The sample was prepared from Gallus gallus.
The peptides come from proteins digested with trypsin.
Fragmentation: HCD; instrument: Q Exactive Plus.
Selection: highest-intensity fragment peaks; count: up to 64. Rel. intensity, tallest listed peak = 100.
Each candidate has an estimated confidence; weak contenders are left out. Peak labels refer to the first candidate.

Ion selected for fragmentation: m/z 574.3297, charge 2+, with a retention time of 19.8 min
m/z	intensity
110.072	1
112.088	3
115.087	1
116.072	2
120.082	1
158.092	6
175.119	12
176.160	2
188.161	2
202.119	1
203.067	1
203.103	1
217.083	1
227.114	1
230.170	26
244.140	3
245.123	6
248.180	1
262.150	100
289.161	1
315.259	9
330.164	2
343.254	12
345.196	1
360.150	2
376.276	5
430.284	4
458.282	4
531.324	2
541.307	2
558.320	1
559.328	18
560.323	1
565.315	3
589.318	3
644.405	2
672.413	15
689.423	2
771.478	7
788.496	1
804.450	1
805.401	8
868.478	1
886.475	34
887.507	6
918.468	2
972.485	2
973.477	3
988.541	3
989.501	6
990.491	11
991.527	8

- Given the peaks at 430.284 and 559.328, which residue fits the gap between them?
  The peaks are 129.044 apart, matching glutamate (E) with residue mass 129.043.

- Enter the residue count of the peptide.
  Length: 8 residues.

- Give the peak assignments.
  {"175.119": "y1+ +R", "262.150": "y2+ +S", "805.401": "y7+", "343.254": "b1+ +[TMT6plex]-I", "430.284": "b2+ +S", "559.328": "b3+ +E", "672.413": "b4+ +I", "771.478": "b5+ +V", "158.092": "y1-NH3+", "244.140": "y2-H2O+", "245.123": "y2-NH3+", "360.150": "y3-NH3+", "315.259": "a1+", "203.067": "internal DS", "217.083": "internal SE", "330.164": "internal SEI", "230.170": "whole tag"}

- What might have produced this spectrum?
  [TMT6plex]-ISEIVDSR
Probability: 99%

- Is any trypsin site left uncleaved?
  No.

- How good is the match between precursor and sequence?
  The error is +0.1 ppm, given a calculated m/z of 574.3296.

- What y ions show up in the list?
  y1, y2 and y7.